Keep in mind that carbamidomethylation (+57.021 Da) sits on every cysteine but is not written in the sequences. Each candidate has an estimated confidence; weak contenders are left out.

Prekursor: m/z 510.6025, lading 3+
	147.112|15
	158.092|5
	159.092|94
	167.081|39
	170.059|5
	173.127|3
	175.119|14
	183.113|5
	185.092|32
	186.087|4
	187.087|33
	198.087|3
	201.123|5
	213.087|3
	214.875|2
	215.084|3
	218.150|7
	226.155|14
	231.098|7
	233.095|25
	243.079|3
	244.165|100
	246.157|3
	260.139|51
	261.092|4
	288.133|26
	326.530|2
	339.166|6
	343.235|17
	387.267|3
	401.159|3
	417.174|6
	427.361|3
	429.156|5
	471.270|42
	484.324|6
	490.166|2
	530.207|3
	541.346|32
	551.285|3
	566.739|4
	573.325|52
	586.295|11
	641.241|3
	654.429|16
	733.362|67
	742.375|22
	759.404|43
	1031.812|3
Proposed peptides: {"NASSTEASQLGPLVR": "probable"}
Mods: none
Monoisotopic mass: 1528.7845 Da
Error: +0.7 ppm
Matched intensity: 9%
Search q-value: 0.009
Source protein: Acyl-CoA dehydrogenase family member 11 (acds-10, O01590)
Taxon: Caenorhabditis elegans
Measured neutral mass: 1528.786 Da
Order not shown by the fragments: N1-A2, S3-Q9, L13-V14
Annotated peaks: y5 at 541.35, y6 at 654.43, y1 at 175.12, y4 at 484.32, a2 at 158.09, b2 at 186.09, y3 at 387.27

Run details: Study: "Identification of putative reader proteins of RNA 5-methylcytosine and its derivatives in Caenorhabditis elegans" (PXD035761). The sample is from Caenorhabditis elegans. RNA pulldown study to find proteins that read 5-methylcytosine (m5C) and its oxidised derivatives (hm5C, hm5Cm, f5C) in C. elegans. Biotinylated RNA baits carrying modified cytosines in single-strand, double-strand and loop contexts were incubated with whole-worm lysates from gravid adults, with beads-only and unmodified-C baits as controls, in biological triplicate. The sample: material: whole worm lysate, RNA bait pulldown; time: gravid adult; medium: NGM plates with E. coli HB101. Proteolytic enzyme: trypsin. MS used: Q Exactive. Processing: isotope clusters collapsed and converted to charge 1; other peaks left as measured.